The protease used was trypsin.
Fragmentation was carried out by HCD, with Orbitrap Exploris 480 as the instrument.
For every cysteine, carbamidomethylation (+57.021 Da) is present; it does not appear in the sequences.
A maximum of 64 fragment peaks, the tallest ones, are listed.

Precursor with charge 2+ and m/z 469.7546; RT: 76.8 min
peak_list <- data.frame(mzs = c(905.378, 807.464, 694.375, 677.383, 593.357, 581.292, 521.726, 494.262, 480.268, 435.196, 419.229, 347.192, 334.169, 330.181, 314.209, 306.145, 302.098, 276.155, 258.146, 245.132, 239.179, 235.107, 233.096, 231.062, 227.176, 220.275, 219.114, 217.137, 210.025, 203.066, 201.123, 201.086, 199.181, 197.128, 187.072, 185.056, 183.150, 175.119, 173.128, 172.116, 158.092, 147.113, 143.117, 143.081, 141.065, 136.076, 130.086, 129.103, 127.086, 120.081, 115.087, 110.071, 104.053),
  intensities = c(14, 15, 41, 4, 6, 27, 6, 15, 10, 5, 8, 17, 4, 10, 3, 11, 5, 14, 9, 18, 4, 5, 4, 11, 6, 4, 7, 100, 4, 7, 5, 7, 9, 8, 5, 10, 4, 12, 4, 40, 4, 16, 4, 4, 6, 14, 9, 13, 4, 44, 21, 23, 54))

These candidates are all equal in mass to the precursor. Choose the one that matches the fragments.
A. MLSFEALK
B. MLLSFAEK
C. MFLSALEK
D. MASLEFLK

B = MLLSFAEK.

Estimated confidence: confident
Peak annotations:
Imm-M	104.053
Imm-F	120.081
y1-H2O	129.103
y1-NH3	130.086
y1	147.113
int(LS-CO)	173.128
int(LL-CO)	199.181
int(AE)	201.086
int(LS)	201.123
a2	217.137
int(FA)	219.114
int(LL)	227.176
int(SF)	235.107
b2	245.132
y2-H2O	258.146
y2	276.155
int(SFA)	306.145
int(LLS)	314.209
y3	347.192
int(LSFA)	419.229
y4	494.262
y5	581.292
y6	694.375
y7	807.464